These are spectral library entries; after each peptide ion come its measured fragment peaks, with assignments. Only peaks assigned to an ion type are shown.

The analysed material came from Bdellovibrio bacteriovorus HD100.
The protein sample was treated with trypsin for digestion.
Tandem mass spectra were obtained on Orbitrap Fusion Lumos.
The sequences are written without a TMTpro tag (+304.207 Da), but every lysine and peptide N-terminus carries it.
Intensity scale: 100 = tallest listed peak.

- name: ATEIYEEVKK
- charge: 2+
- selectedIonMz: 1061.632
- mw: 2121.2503
mass | rel_int | ion
305.213 | 43 | whole tag
376.251 | 73 | b1
451.320 | 31 | y1
477.297 | 34 | b2
606.340 | 100 | b3
719.423 | 52 | b4
836.473 | 31 | b9++
883.625 | 84 | y2
982.695 | 37 | y3
1052.622 | 62 | parent-H2O++
1140.575 | 68 | b7
1239.643 | 47 | b8
1240.784 | 33 | y5
1403.847 | 70 | y6
1671.946 | 36 | b9
1747.009 | 38 | y9
Assignment confidence: 99%

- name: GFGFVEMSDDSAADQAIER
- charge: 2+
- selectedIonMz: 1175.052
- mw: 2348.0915
mass | rel_int | ion
175.119 | 17 | y1
287.134 | 9 | y2-NH3
304.161 | 9 | y2
305.214 | 11 | whole tag
362.235 | 26 | b1
471.256 | 10 | y4-NH3
481.307 | 10 | a2
488.282 | 11 | y4
509.302 | 26 | b2
566.322 | 20 | b3
598.327 | 9 | y5-H2O
616.339 | 100 | y5
685.395 | 21 | a4
713.392 | 41 | b4
784.461 | 8 | a5
802.404 | 9 | y7
812.461 | 23 | b5
941.500 | 28 | b6
960.471 | 84 | y9
1072.543 | 9 | b7
1075.498 | 30 | y10
1166.538 | 23 | parent-NH3++
1274.604 | 9 | b9
1277.551 | 12 | y12
1278.558 | 16 | y12 iso1
1389.635 | 11 | b10
1408.597 | 16 | y13
1537.645 | 14 | y14
1538.635 | 24 | y14 iso1
1733.768 | 8 | b14
1734.771 | 13 | b14 iso1
Assignment confidence: 99%